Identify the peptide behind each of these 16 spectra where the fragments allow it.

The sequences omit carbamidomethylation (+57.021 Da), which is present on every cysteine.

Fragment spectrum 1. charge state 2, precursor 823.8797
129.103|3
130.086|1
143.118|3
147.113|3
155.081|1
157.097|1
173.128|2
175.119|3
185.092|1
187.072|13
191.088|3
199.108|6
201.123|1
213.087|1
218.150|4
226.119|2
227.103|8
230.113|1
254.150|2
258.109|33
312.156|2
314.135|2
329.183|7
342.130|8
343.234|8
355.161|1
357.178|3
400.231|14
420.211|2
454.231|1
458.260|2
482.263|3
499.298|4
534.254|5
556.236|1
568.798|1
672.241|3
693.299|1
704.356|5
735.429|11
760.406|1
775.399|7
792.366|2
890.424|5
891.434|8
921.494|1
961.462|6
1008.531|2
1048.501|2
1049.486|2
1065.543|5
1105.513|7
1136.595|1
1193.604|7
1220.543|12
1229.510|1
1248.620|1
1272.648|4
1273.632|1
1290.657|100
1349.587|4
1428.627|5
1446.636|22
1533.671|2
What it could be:
1. ISPEN(deam)GSADAGINSDAK [0.99]
Chemical formula: C66H107N19O30
Mass error: +1.0 ppm
Species: Streptomyces rimosus
Residues whose order the peaks leave open: G11-I12, S14-D15
Peak assignments: 129.103 y1-H2O | 130.086 y1-NH3 | 147.113 y1 | 173.128 a2 | 201.123 b2 | 218.150 y2 | 258.109 int ADA | 314.135 int SPE | 342.130 int PEN(deam) | 357.178 int DAGI | 420.211 y4 | 534.254 y5 | 704.356 y7 | 775.399 y8 | 890.424 y9 | 961.462 y10 | 1048.501 y11 | 1105.513 y12 | 1220.543 y13 | 1349.587 y14 | 1428.627 y15-H2O | 1446.636 y15 | 1533.671 y16

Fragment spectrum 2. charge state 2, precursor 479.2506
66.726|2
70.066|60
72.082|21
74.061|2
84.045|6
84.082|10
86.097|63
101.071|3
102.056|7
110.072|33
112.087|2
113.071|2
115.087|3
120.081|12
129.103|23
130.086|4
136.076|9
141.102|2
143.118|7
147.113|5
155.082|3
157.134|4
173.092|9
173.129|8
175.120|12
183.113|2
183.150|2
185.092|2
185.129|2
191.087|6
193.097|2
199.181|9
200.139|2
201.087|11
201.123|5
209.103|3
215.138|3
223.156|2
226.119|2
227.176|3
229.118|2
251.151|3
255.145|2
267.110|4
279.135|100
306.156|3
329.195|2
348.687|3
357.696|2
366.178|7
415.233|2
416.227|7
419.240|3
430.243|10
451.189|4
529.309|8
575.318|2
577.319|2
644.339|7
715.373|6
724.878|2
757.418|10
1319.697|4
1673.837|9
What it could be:
1. AELDISGPR [0.80]
Peak assignments: 70.066 imm P | 84.045 imm E-H2O | 86.097 imm L/I | 102.056 imm E | 112.087 imm R-NH3 | 173.092 a2 | 175.120 y1 | 201.087 b2 | 255.145 y2-NH3 | 329.195 y3 | 416.227 y4 | 529.309 y5 | 644.339 y6 | 757.418 y7

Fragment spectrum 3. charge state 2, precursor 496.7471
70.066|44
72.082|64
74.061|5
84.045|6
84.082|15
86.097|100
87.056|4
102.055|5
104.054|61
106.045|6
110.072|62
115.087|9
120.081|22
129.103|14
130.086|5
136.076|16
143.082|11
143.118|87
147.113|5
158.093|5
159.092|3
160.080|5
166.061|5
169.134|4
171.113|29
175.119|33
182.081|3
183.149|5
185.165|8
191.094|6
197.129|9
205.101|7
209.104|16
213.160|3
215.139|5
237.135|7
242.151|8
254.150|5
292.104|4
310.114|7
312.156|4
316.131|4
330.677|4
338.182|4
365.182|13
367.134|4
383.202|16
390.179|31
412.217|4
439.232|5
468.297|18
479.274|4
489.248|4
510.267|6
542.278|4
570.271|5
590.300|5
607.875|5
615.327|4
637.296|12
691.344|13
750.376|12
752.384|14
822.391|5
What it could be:
1. GLMTTVHAY [0.85]
Chemical formula: C44H69N11O13S
Mass error: -0.1 ppm
Species: Streptomyces rimosus
Residues whose order the peaks leave open: G1-L2, H7-A8
Peak assignments: 72.082 imm V | 74.061 imm T | 86.097 imm L/I | 104.054 imm M | 110.072 imm H | 136.076 imm Y | 143.118 a2 | 171.113 b2 | 182.081 y1 | 209.104 int HA | 237.135 int VH | 338.182 int TVH | 390.179 y3 | 439.232 int TTVH | 489.248 y4 | 590.300 y5 | 691.344 y6 | 822.391 y7

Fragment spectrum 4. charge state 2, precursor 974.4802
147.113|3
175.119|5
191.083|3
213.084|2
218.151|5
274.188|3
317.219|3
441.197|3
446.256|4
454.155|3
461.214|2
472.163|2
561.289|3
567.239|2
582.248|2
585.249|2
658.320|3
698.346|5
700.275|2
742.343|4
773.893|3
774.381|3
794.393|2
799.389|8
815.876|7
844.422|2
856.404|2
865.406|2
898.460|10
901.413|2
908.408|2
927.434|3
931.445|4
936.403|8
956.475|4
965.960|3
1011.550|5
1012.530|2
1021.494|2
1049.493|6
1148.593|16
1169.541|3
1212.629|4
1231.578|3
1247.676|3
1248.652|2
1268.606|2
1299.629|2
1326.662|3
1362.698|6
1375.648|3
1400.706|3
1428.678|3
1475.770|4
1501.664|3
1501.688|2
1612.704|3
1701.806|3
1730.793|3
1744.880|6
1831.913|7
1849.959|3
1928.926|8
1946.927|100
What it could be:
1. DSGPDLDVHIVTHDEVAK isolated at M+1 [0.99]
Chemical formula: C83H131N23O31
Species: Streptomyces rimosus
Residues whose order the peaks leave open: P4-D5
Peak assignments: 147.113 y1 | 213.084 int PD | 218.151 y2 | 317.219 y3 | 441.197 int PDLD | 446.256 y4 | 454.155 b5-H2O | 472.163 b5 | 561.289 y5 | 567.239 b6-H2O | 585.249 b6 | 698.346 y6 | 700.275 b7 | 742.343 b14-H2O 2+ | 799.389 y7 | 815.876 b15 2+ | 844.422 y15 2+ | 856.404 b16-H2O 2+ | 865.406 b16 2+ | 898.460 y8 | 908.408 a9 | 936.403 b9 | 1011.550 y9 | 1021.494 a10 | 1049.493 b10 | 1148.593 y10 | 1231.578 b12-H2O | 1247.676 y11 | 1362.698 y12 | 1475.770 y13 | 1501.688 b14 | 1612.704 b15-H2O | 1744.880 y16 | 1831.913 y17

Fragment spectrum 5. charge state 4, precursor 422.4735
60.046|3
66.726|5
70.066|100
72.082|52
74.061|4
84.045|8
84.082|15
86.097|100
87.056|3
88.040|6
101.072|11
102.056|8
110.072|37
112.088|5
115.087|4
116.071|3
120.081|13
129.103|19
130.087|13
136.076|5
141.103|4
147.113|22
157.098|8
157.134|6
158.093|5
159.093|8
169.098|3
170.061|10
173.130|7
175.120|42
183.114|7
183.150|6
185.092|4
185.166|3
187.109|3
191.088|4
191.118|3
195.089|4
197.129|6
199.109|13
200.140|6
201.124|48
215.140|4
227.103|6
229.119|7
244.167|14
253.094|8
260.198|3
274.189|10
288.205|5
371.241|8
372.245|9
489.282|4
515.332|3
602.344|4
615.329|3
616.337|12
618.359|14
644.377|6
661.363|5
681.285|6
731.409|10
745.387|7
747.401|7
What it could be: unknown

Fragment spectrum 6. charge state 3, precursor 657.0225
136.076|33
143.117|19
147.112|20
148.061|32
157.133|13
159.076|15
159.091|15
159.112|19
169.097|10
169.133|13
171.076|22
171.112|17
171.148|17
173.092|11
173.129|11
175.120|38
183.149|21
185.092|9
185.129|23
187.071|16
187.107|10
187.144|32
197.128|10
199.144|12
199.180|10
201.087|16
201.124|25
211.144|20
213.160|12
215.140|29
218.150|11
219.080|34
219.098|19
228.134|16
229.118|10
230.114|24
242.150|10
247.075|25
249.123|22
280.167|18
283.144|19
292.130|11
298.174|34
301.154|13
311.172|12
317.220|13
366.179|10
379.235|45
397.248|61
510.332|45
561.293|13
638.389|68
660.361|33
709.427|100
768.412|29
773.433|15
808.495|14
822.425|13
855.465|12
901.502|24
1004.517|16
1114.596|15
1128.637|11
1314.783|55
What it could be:
1. (+26)-IASVLQAVGATLDAEATLAE [0.40]
Peak assignments: 148.061 y1 | 183.149 a2 | 201.087 y2-H2O | 211.144 b2 | 219.098 y2 | 228.134 int AVG | 230.114 int GAT | 280.167 b3-H2O | 298.174 b3 | 379.235 b4-H2O | 397.248 b4 | 510.332 b5 | 638.389 b6 | 709.427 b7 | 808.495 b8

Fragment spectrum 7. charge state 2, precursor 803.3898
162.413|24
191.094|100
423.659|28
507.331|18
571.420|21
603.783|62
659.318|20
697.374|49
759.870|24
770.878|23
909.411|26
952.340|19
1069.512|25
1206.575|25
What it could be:
1. TAVQHEQN(deam)GTGHAVR [0.60]
Peak assignments: 603.783 y11 2+ | 697.374 y7 | 909.411 b8 | 1069.512 y10 | 1206.575 y11

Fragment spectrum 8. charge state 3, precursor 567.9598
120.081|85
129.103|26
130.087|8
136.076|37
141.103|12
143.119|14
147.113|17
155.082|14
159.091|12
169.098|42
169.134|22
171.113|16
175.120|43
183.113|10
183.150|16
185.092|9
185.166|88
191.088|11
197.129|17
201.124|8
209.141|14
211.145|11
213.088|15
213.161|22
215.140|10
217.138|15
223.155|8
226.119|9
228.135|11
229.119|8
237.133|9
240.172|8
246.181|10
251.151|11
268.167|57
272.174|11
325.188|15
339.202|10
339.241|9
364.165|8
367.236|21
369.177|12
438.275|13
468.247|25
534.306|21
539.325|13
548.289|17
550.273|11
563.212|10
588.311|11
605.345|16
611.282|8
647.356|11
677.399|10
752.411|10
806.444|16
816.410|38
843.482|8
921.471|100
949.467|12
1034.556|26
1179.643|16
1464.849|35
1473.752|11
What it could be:
1. KDVFSGVTDFAYVPR isolated at M+1 [0.85]
Chemical formula: C79H117N19O23
Species: Streptomyces rimosus
Residues whose order the peaks leave open: K1-D9, Y12-V13
Peak assignments: 120.081 imm F | 136.076 imm Y | 175.120 y1 | 226.119 b2-H2O | 272.174 y2 | 325.188 b3-H2O | 534.306 y4 | 588.311 y5-NH3 | 605.345 y5 | 752.411 y6 | 921.471 a9 | 949.467 b9

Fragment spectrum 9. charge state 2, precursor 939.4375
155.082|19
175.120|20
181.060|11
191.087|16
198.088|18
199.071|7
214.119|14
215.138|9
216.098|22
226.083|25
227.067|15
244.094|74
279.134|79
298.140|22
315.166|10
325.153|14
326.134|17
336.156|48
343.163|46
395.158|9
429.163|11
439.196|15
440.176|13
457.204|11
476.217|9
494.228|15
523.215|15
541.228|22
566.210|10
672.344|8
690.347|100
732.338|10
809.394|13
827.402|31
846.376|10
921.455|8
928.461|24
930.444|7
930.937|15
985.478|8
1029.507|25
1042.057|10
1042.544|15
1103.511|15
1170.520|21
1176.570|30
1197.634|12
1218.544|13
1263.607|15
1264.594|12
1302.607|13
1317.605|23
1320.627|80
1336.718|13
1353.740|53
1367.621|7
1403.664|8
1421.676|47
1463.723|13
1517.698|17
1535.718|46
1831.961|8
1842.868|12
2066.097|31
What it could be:
1. QDVNTGSFTTHPVGTGPY [0.99]
Chemical formula: C82H120N22O29
Mass error: +0.7 ppm
Species: Streptomyces rimosus
Residues whose order the peaks leave open: Q1-D2, P12-V13, G14-T15, P17-Y18
Peak assignments: 155.082 int GP | 214.119 int VN | 216.098 a2 | 226.083 b2-H2O | 227.067 b2-NH3 | 244.094 b2 | 279.134 y2 | 315.166 a3 | 325.153 b3-H2O | 326.134 b3-NH3 | 336.156 y3 | 343.163 b3 | 439.196 b4-H2O | 440.176 b4-NH3 | 457.204 b4 | 476.217 y5-H2O | 494.228 y5 | 541.228 b5-NH3 | 672.344 y7-H2O | 690.347 y7 | 809.394 y8-H2O | 827.402 y8 | 928.461 y9 | 930.444 p-H2O 2+ | 930.937 p-NH3 2+ | 1029.507 y10 | 1170.520 b11-H2O | 1176.570 y11 | 1263.607 y12 | 1302.607 y13-H2O | 1320.627 y13 | 1367.621 b13-NH3 | 1403.664 y14-H2O | 1421.676 y14 | 1517.698 y15-H2O | 1535.718 y15

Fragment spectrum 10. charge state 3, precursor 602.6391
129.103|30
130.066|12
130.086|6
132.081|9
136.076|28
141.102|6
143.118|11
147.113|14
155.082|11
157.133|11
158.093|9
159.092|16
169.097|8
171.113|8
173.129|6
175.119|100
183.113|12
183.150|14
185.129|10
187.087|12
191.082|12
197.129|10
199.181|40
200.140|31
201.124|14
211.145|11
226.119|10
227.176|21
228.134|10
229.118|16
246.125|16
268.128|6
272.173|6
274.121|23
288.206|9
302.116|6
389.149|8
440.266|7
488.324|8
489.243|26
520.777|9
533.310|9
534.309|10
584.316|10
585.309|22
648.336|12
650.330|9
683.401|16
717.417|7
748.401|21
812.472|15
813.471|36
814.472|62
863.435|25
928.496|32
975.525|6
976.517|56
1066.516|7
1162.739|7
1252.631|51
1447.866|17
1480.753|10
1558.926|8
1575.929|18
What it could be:
1. EPVEVPDELDSRPAPR [0.85]
Chemical formula: C77H124N22O28
Mass error: -0.0 ppm
Species: Streptomyces rimosus
Residues whose order the peaks leave open: E1-V3, E4-V5, P6-D7, E8-D10, S11-R12, P13-A14
Peak assignments: 158.093 y1-NH3 | 175.119 y1 | 272.173 y2 | 440.266 y4 | 520.777 y9 2+ | 683.401 y6 | 1252.631 y11 | 1480.753 y13

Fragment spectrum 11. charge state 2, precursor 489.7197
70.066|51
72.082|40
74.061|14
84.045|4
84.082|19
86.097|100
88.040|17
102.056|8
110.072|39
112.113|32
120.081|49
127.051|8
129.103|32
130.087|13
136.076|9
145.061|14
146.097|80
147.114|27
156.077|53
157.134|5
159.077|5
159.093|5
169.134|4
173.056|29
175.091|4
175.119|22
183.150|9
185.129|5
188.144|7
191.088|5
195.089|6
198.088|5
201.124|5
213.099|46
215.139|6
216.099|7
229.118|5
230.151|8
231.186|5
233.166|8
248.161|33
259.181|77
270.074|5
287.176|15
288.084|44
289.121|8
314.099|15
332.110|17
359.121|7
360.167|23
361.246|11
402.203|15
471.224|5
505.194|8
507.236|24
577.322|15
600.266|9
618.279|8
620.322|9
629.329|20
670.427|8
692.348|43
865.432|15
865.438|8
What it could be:
1. DGDALFFGH [0.99]
Chemical formula: C45H59N11O14
Mass error: +0.6 ppm
Species: Streptomyces rimosus
Residues whose order the peaks leave open: D1-G2
Peak assignments: 86.097 imm L/I | 88.040 a1 | 110.072 imm H | 120.081 imm F | 145.061 a2 | 156.077 y1 | 173.056 b2 | 195.089 y2-H2O | 213.099 y2 | 270.074 b3-H2O | 288.084 b3 | 359.121 b4 | 360.167 y3 | 507.236 y4 | 620.322 y5

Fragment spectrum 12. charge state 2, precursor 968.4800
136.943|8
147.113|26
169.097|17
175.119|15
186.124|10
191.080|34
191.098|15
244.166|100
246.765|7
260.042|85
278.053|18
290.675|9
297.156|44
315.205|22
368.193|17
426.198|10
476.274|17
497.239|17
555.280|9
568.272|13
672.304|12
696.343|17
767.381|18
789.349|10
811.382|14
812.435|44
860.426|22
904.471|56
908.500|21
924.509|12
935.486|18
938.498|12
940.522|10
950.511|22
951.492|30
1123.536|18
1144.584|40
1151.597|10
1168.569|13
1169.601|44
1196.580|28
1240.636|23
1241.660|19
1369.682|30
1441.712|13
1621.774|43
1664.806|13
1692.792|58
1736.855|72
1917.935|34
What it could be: no peptide assigned

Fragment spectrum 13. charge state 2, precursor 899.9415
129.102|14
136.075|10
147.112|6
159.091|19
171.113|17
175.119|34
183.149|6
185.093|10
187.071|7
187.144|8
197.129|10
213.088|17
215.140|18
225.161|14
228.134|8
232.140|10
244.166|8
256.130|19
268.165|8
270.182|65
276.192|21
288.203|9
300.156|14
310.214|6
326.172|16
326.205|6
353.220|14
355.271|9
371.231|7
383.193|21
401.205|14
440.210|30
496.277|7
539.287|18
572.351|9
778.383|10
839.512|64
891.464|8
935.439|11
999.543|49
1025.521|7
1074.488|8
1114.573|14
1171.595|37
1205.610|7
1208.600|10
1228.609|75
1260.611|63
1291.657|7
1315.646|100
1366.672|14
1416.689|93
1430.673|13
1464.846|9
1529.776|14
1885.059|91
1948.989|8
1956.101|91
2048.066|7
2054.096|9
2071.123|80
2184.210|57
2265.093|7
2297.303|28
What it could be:
1. (+26)-ADLNVPLDGTTITDDGR [0.40]
Peak assignments: 175.119 y1 | 185.093 a2 | 213.088 b2 | 232.140 y2 | 326.172 b3 | 440.210 b4 | 539.287 b5 | 935.439 y9 | 1260.611 y12

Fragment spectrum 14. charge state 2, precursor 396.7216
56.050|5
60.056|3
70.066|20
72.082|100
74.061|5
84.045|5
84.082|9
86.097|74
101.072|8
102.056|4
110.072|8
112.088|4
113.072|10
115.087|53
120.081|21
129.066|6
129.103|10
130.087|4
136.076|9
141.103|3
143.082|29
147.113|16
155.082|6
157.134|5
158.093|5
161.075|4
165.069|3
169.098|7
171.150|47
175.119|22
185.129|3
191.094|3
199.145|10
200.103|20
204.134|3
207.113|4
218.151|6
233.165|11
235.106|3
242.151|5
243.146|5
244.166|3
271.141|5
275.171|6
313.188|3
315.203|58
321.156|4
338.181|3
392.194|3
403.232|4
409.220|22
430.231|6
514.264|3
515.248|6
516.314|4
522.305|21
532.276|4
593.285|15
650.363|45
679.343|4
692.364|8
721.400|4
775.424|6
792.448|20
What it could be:
1. VVYDPAK isolated at M+1 [0.99]
Chemical formula: C37H58N8O11
Species: Streptomyces rimosus
Residues whose order the peaks leave open: none
Peak assignments: 70.066 imm P | 72.082 imm V | 84.082 imm K-NH3 | 129.103 y1-H2O | 130.087 y1-NH3 | 136.076 imm Y | 147.113 y1 | 171.150 a2 | 199.145 b2 | 218.151 y2 | 315.203 y3 | 430.231 y4 | 692.364 y6

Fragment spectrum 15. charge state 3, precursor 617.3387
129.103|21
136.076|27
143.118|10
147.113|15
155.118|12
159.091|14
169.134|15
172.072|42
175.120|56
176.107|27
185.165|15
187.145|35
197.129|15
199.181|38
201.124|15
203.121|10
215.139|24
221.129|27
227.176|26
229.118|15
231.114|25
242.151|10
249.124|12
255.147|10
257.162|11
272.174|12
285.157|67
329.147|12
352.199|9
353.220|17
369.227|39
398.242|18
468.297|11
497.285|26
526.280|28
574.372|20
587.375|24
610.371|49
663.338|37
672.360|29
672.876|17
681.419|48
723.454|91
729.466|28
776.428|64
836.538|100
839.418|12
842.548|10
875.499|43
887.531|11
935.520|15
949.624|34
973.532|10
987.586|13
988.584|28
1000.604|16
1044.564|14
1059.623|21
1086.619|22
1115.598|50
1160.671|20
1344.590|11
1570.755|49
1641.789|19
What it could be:
1. HFGALHVLQDIDLTIR isolated at M+2 [0.35]
Peak assignments: 175.120 y1 | 526.280 b5 | 663.338 b6 | 875.499 b8 | 973.532 y8 | 1086.619 y9

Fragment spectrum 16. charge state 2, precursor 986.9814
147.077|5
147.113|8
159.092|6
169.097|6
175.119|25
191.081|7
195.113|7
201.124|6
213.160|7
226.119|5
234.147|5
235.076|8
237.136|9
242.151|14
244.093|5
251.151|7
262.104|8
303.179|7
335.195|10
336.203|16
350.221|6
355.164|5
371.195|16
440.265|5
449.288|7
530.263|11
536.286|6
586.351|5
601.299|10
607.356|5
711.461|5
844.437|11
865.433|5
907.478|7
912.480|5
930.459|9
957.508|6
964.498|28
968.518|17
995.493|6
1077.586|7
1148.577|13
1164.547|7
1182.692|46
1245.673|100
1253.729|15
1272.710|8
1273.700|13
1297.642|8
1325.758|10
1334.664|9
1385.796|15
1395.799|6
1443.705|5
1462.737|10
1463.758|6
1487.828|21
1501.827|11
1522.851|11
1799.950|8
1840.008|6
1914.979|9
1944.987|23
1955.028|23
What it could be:
1. GAFSM(ox)SEPALGSDVSAITSK isolated at M+2 [0.85]
Chemical formula: C83H135N21O32S
Species: Streptomyces rimosus
Residues whose order the peaks leave open: G1-E7, P8-A9, S12-I17
Peak assignments: 147.113 y1 | 234.147 y2 | 242.151 int ALG | 335.195 y3 | 907.478 y9 | 964.498 y10 | 1077.586 y11 | 1245.673 y13

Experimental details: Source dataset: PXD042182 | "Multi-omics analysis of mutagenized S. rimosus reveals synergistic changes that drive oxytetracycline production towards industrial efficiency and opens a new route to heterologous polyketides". Organism of origin: Streptomyces rimosus subsp. rimosus. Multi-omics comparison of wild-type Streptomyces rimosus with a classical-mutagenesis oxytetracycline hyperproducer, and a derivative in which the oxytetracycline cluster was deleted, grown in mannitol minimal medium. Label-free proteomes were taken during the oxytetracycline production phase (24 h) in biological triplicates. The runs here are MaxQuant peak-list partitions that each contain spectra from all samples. The digesting enzyme was trypsin. Source instrument: Q Exactive HF. The peak lists were processed by MaxQuant, which moves fragments of known charge to their 1+ m/z.